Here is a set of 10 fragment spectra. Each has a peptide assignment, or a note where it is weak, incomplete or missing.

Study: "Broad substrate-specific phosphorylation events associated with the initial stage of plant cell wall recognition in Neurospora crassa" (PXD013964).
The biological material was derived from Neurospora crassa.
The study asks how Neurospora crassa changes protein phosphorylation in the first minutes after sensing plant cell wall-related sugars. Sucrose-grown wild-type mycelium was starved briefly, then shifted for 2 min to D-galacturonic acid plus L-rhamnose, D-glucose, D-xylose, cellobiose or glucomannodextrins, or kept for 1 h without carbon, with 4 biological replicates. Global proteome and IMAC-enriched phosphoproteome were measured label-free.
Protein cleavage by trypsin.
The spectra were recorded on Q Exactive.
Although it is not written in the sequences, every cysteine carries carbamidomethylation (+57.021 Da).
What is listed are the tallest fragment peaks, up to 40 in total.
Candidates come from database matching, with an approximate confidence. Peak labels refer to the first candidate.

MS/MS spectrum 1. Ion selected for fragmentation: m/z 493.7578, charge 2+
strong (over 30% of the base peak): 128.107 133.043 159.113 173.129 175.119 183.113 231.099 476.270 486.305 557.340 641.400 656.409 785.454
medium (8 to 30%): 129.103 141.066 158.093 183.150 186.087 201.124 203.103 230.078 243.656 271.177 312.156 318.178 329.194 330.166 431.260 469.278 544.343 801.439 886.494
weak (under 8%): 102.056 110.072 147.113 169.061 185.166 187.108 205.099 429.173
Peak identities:
y1 175.119
y5 641.400
imm(C(cam)) 133.043
b2 186.087
y6 801.439
y3 431.260
y2 318.178
a2 158.093
y4 544.343
b2-NH3 169.061
First choice: ANCPIIE[Methyl]R
Confidence in the match: 90%
Competing matches: nothing close
Calculated mass: 985.5015 Da
Matched intensity: 30%
Bonds covered: 6 of 7
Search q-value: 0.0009
Stretches of unproven order: A1-N2

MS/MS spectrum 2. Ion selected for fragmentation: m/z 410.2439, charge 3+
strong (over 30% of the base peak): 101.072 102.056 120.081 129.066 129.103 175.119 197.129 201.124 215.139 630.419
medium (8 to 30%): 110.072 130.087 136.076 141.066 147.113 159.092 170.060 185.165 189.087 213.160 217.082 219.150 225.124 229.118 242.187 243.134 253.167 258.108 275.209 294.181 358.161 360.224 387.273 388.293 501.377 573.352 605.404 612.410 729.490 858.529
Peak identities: nothing assigned
First choice: unknown

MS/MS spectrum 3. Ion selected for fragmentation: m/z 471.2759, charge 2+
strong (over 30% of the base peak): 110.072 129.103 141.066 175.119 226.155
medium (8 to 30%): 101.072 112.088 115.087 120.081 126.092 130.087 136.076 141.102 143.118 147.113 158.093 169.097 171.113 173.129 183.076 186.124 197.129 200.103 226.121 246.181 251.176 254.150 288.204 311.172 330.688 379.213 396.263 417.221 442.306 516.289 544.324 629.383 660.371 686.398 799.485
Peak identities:
y1-H2O 129.103
y1 147.113
y4 442.306
y1-NH3 130.087
b2 200.103
y2 246.181
b2-NH3 183.076
imm(Q) 101.072
First choice: AQAVEPVVK with an M+1 precursor
Confidence in the match: 75%
Competing matches: nothing close

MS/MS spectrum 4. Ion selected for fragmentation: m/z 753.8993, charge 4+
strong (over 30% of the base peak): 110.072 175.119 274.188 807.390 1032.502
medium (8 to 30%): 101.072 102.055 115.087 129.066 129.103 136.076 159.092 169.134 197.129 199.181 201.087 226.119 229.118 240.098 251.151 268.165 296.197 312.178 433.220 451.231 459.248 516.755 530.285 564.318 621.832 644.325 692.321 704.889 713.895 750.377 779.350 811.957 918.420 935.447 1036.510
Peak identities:
y8 1032.502
y6 807.390
imm(H) 110.072
y1 175.119
y8^2+ 516.755
imm(Q) 101.072
b4^2+ 226.119
y5 644.325
internal PV 197.129
b13^2+ 713.895
y7 935.447
internal PV-CO 169.134
b4 451.231
b15^2+ 811.957
b7 750.377
a1 102.055
b5 564.318
internal VE 229.118
internal PVV 296.197
b2 201.087
b13-H2O^2+ 704.889
y3 459.248
b11^2+ 621.832
y7-NH3 918.420
y4 530.285
y2 312.178
internal IH 251.151
imm(Y) 136.076
b4-H2O 433.220
internal APV 268.165
First choice: EAIHLADKHNLIAPVVEQPQYNAFHR with an M+2 precursor
Confidence in the match: 98%
Competing matches: nothing close
Calculated mass: 3009.5573 Da
Matched intensity: 81%
Bonds covered: 15 of 25
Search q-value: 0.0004
Stretches of unproven order: E1-A2, I3-H4, A6-D7, K8-L11, I12-A13, P14-V15, V16-Q18

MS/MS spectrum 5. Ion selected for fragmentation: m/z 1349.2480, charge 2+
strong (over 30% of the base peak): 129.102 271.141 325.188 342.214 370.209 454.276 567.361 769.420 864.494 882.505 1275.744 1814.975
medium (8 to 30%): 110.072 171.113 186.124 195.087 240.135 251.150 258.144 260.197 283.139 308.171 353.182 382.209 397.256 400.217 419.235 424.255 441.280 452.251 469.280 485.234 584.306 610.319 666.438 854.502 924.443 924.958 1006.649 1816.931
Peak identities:
b9 882.505
b3 271.141
b4 370.209
a4 342.214
a2 129.102
y12 1275.744
y17 1814.975
b9-H2O 864.494
y4 454.276
b8 769.420
y5 567.361
internal GK 186.124
y9 1006.649
imm(H) 110.072
b5 469.280
b6 584.306
b5-NH3 452.251
y6 666.438
internal LGH 308.171
internal VDGK 400.217
y3 397.256
a5 441.280
b4-NH3 353.182
internal PGDINI 610.319
internal GH 195.087
y2 260.197
internal LG 171.113
internal HL 251.150
First choice: VGNVVDGKIPEAQNPGDINIVLGHLK with an M+1 precursor
Confidence in the match: 99%
Competing matches: nothing close
Calculated mass: 2695.4657 Da
Matched intensity: 82%
Bonds covered: 13 of 25
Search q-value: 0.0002
Stretches of unproven order: V1-N3, G7-K8, P10-N14, P15-D17, I18-I20, L25-K26

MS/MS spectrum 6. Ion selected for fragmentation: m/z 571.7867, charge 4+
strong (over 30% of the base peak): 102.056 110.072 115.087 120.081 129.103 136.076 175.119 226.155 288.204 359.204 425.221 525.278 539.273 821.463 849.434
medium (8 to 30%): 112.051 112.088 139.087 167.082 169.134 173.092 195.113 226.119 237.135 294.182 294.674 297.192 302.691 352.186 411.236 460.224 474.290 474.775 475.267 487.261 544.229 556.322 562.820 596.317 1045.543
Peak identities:
imm(Y) 136.076
y1 175.119
y5-H3PO4 525.278
y8-H3PO4 821.463
imm(F) 120.081
y3 359.204
imm(E) 102.056
y8-H3PO4^2+ 411.236
y6-H3PO4 596.317
imm(R-NH3) 112.088
y8^2+ 460.224
internal PKA 297.192
b4 475.267
First choice: KFQALEAEGAYGVPKAPS[Phospho]PSR with an M+1 precursor
Confidence in the match: 90%
Competing matches: nothing close
Calculated mass: 2282.1096 Da
Matched intensity: 36%
Bonds covered: 4 of 20
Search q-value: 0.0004
Stretches of unproven order: K1-A4, L5-V13, P14-S18, P19-S20

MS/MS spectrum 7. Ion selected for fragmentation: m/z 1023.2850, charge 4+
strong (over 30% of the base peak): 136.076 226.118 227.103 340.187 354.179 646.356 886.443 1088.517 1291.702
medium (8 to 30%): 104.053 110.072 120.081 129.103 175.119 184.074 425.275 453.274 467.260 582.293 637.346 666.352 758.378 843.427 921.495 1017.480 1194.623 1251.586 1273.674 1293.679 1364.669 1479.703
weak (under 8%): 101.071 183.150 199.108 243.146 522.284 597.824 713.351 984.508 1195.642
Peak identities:
internal LPE 340.187
y12 1291.702
y12^2+ 646.356
internal PE 227.103
imm(Y) 136.076
y3-NH3 354.179
b9 886.443
internal PQ 226.118
b11 1088.517
b14 1479.703
b7 758.378
imm(M) 104.053
y12-H2O^2+ 637.346
b3-H2O^2+ 120.081
internal PQQLAQ 666.352
internal PQQL 467.260
imm(H) 110.072
b10 1017.480
y1-H2O 129.103
b13 1364.669
y12-H2O 1273.674
b12 1251.586
y9 984.508
y11^2+ 597.824
y6 713.351
imm(Q) 101.071
internal PE-CO 199.108
First choice: KGACDLLGAMAYLDPQQLAQSLPEIIPPLTAVLNDSHK with an M+2 precursor
Confidence in the match: 75%
Competing matches: KGACDLLGAMAYLDPQQLAQ[Deamidated]SLPEIIPPLTAVLNDSHK with an M+1 precursor (5%)
The extra dalton could be deamidation or an isotope peak.

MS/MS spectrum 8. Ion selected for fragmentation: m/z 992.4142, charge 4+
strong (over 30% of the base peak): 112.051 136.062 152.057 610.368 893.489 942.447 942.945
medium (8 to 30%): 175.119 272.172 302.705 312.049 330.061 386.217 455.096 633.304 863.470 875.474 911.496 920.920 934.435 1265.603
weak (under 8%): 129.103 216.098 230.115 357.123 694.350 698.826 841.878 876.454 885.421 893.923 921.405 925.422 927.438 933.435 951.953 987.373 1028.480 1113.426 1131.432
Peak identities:
y10^2+ 633.304
y1 175.119
y10 1265.603
y17^2+ 920.920
b12 1131.432
b12-H2O 1113.426
y15^2+ 841.878
b10 987.373
First choice: RANGEGGDDDGSISDAGSSS[Phospho]PLSASGASDPNTQHEQQQR with an M+1 precursor
Confidence in the match: 30%
Competing matches: RANGEGGDDDGSIS[Phospho]DAGSSSPLSASGASDPNTQHEQQQR with an M+1 precursor (10%); RANGEGGDDDGSISDAGSS[Phospho]SPLSASGASDPNTQHEQQQR with an M+1 precursor (5%); RANGEGGDDDGSISDAGS[Phospho]SSPLSASGASDPNTQHEQQQR with an M+1 precursor (5%)
The fragments leave the site open.

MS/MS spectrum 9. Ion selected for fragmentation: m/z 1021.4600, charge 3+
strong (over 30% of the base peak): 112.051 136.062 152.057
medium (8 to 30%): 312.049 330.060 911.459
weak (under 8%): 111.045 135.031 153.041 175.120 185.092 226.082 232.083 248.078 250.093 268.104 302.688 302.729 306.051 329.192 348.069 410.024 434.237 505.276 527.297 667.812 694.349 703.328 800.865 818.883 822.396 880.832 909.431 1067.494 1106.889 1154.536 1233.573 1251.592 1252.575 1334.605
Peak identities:
b9 911.459
y13 1251.592
y14-H3PO4^2+ 667.812
y11 1067.494
y9 909.431
y15-H3PO4^2+ 703.328
y13-H2O 1233.573
y1 175.120
y5 505.276
y12 1154.536
y4 434.237
y14-H3PO4 1334.605
y8 822.396
b3 329.192
b5 527.297
First choice: ATRPTPTADPSSTTSSAT[Phospho]PSGTSSTEAASTR with an M+1 precursor
Confidence in the match: 80%
Competing matches: nothing close

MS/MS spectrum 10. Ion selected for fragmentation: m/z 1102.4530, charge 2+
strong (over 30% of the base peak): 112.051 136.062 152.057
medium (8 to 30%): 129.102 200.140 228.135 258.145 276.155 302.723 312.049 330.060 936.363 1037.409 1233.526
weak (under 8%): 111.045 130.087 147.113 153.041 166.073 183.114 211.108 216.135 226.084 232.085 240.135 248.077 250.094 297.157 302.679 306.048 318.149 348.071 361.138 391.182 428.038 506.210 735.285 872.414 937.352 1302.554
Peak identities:
a2 200.140
b2 228.135
y1-H2O 129.102
y2-H2O 258.145
y2 276.155
y9 1037.409
y11 1233.526
y8 936.363
y12-H3PO4 1302.554
y3 391.182
y4 506.210
y1 147.113
b3-H2O 297.157
b9-H3PO4 872.414
y6 735.285
internal STGD 361.138
y1-NH3 130.087
b2-NH3 211.108
First choice: NLSTGDSKS[Phospho]PVTSNNDDDEK with an M+1 precursor
Confidence in the match: 90%
Competing matches: nothing close
Calculated mass: 2201.8961 Da
Matched intensity: 27%
Bonds covered: 9 of 19
Stretches of unproven order: N1-L2, S3-S9, P10-V11, S13-N14, N15-D16